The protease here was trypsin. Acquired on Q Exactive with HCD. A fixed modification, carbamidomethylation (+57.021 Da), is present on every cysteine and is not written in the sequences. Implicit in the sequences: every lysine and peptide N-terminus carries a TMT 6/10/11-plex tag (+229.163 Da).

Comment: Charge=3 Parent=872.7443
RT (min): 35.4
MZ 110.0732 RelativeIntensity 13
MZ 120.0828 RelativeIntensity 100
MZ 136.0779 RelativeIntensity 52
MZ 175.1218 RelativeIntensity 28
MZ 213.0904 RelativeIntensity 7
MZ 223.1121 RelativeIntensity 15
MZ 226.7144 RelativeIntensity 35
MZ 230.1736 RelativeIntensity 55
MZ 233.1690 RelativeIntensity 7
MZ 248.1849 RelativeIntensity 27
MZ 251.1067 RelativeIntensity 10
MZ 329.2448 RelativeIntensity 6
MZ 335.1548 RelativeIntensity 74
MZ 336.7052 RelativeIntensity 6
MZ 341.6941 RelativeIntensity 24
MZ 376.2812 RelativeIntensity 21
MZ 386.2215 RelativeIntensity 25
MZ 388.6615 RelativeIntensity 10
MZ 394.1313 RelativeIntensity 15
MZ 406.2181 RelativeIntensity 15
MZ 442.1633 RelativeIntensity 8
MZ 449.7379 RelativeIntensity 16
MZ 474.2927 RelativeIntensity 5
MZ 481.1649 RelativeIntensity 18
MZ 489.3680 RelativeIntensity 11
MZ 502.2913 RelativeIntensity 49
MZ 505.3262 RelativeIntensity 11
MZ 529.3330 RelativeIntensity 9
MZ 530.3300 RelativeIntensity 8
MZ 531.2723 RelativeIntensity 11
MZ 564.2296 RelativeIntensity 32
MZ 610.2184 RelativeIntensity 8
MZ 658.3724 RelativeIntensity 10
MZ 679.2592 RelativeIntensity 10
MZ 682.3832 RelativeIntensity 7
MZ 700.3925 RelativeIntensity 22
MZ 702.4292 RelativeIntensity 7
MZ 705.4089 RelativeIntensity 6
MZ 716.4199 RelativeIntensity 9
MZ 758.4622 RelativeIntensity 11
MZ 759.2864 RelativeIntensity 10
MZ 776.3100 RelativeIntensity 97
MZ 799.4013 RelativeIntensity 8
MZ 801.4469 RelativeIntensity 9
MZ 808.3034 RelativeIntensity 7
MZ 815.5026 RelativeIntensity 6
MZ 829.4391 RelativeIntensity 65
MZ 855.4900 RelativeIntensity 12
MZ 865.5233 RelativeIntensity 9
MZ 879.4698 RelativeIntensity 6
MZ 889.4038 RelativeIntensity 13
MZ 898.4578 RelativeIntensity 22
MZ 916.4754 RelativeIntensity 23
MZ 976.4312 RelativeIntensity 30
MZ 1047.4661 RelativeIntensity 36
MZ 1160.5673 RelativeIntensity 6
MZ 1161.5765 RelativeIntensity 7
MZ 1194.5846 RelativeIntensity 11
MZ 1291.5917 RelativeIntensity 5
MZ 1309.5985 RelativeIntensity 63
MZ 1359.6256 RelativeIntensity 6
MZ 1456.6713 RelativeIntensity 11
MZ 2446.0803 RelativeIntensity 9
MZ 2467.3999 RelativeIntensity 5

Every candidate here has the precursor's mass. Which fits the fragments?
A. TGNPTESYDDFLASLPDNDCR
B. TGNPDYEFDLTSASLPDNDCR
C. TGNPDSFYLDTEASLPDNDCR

Candidate A. b and y ions matched: 16 for A, 10 for B and 10 for C.

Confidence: confident
Peak annotations:
120.0828 immonium F
136.0779 immonium Y
175.1218 y1
213.0904 int(PD)
223.1121 int(SY-CO)
230.1736 cleaved tag
251.1067 int(SY)
335.1548 y2
388.6615 y6^2+
394.1313 int(YDD)
442.1633 int(PDND)
474.2927 a3
481.1649 int(SYDD)
502.2913 b3
564.2296 y4
679.2592 y5
682.3832 b5-H2O
700.3925 b5
759.2864 y6-NH3
776.3100 y6
801.4469 a6
829.4391 b6
889.4038 y7
898.4578 b7-H2O
916.4754 b7
976.4312 y8
1047.4661 y9
1160.5673 y10
1161.5765 y10 M+1
1291.5917 b10-H2O
1309.5985 b10
1456.6713 b11